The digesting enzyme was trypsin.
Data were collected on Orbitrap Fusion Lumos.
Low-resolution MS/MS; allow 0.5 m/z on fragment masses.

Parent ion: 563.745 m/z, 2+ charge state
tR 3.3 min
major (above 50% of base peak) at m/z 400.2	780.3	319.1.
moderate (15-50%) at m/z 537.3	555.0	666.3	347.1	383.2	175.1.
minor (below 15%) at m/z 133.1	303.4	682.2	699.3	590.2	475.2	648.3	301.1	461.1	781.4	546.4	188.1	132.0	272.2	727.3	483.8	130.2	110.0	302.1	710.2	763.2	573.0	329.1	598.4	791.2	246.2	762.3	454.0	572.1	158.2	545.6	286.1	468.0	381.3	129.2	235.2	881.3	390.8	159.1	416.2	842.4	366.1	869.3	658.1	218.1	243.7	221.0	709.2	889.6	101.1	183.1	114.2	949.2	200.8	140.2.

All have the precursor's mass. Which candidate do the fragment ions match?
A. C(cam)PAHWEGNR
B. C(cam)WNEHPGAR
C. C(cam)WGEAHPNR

Pick B, C(cam)WNEHPGAR.

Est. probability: 99%
Assignments: imm(H) = 110.0; a1+ = 133.1; y1+ = 175.1; y4++ = 200.8; y2+ = 246.2; y3-NH3+ = 286.1; y3+ = 303.4; a2+ = 319.1; b2-H2O+ = 329.1; b2+ = 347.1; y4-NH3+ = 383.2; y7++ = 390.8; y4+ = 400.2; b3+ = 461.1; y8++ = 483.8; y5+ = 537.3; precursor-H2O++ = 555.0; b4+ = 590.2; y6-H2O+ = 648.3; y6+ = 666.3; b5-H2O+ = 709.2; b5-NH3+ = 710.2; b5+ = 727.3; y7-H2O+ = 762.3; y7+ = 780.3; y7+ iso1 = 781.4; b7+ = 881.3